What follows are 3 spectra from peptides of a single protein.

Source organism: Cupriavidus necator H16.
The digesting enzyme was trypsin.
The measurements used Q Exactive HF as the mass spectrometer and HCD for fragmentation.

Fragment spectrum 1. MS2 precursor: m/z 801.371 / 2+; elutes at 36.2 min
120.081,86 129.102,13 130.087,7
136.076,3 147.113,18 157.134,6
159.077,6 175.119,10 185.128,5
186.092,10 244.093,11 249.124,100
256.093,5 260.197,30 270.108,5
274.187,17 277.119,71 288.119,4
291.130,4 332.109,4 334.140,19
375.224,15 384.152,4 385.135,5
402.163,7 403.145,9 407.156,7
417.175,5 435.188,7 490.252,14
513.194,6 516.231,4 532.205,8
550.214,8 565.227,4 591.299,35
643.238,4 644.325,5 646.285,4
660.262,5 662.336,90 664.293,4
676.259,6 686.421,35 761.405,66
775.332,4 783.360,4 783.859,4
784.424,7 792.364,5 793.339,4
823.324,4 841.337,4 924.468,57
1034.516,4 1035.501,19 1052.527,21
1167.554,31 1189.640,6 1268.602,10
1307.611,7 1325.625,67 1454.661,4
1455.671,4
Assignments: 249.124 [a2], 662.336 [y6], 120.081 [F immonium], 277.119 [b2], 1325.625 [y12], 761.405 [y7], 924.468 [y8], 591.299 [y5], 1167.554 [y10], 260.197 [y2], 1052.527 [y9], 1035.501 [y9-17], 334.140 [b3], 147.113 [y1], 375.224 [y3], 490.252 [y4], 129.102 [y1-18], 244.093 [int DQ], 1268.602 [y11], 403.145 [int EGTD], 550.214 [b5], 532.205 [b5-18], 407.156 [int DQY], 130.087 [y1-17], 435.188 [b4], 402.163 [int GTDQ], 1307.611 [y12-18], 159.077 [int GT], 660.262 [b6-18], 644.325 [y6-18], 270.108 [int EGT-18], 417.175 [b4-18], 792.364 [prec-18^2+], 841.337 [b7], 288.119 [int EGT], 1455.671 [y13 M+1], 823.324 [b7-18], 1454.661 [y13], 1034.516 [y9-18], 332.109 [int TDD], 136.076 [Y immonium]
Ranking:
1. FEGTDQYVATDDLK, high, 99%

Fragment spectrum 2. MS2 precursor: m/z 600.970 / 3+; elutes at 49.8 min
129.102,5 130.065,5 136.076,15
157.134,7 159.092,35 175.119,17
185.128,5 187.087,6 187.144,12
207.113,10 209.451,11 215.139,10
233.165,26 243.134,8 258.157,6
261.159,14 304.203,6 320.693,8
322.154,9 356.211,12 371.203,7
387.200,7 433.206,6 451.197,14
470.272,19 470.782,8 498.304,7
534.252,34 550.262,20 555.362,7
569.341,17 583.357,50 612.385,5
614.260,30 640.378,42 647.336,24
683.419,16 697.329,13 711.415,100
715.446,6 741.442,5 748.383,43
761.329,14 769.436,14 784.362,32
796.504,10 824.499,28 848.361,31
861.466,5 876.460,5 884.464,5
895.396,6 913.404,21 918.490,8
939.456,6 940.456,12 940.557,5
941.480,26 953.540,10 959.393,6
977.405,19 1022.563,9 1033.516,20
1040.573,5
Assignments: 711.415 [b7], 640.378 [b6], 784.362 [y6-64], 848.361 [y6], 614.260 [y4], 824.499 [b8], 913.404 [y7-64], 550.262 [y4-64], 977.405 [y7], 175.119 [y1], 569.341 [b5], 683.419 [a7], 136.076 [Y immonium], 761.329 [y5], 451.197 [y3], 697.329 [y5-64], 356.211 [b7^2+], 215.139 [int EL-28], 796.504 [a8], 953.540 [b9], 322.154 [y2], 1022.563 [b10-18], 243.134 [int EL], 320.693 [b6^2+], 387.200 [y3-64], 498.304 [b4], 157.134 [int AL-28], 258.157 [a2], 959.393 [y7-18], 1040.573 [b10], 185.128 [int AL], 612.385 [a6]
Ranking:
1. RELVAAALESFYEM[Oxidation]R, high, 99%

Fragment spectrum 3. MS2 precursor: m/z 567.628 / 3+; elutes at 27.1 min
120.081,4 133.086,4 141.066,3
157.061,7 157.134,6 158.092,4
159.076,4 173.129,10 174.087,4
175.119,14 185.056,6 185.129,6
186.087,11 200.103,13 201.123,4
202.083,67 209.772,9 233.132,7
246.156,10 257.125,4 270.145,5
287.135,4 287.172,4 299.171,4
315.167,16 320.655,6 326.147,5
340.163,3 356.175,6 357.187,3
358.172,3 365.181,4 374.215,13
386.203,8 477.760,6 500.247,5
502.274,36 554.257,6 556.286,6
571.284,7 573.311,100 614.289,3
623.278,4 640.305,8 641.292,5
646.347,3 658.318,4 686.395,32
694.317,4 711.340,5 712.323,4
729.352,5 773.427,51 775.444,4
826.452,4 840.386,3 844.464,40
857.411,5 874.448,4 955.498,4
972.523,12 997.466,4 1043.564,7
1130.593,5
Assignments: 573.311 [y5], 202.083 [b2], 773.427 [y7], 844.464 [y8], 502.274 [y4], 686.395 [y6], 315.167 [b3], 175.119 [y1], 200.103 [int AQ], 374.215 [y3], 972.523 [y9], 186.087 [int AN], 246.156 [y2], 173.129 [int SI-28], 640.305 [b7-18], 386.203 [b4], 571.284 [b6], 1043.564 [y10], 185.056 [b2-17], 477.760 [y9-18^2+], 157.134 [int IA-28], 556.286 [y5-17], 554.257 [b6-17], 185.129 [int IA], 1130.593 [y11], 641.292 [b7-17], 729.352 [b8], 711.340 [b8-18], 500.247 [b5], 857.411 [b9], 712.323 [b8-17], 287.135 [int SAQ], 174.087 [a2], 658.318 [b7], 158.092 [y1-17], 299.171 [int NIA], 201.123 [int SI], 257.125 [int QQ], 997.466 [b11-18], 826.452 [y8-18], 955.498 [y9-17], 159.076 [int AS], 287.172 [a3], 358.172 [int ASAQ], 840.386 [b9-17], 357.187 [y3-17], 141.066 [int AS-18]
Ranking:
1. SNIANASAQASIAQQAR, high, 99%

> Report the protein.
MoxR family ATPase (H16_A1118, Q0KCL2).

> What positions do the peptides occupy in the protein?
SNIANASAQASIAQQAR (2-18), FEGTDQYVATDDLK (19-32), RELVAAALESFYEMR (214-228).

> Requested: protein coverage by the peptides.
Residue count: 46 covered of 296 total (16%).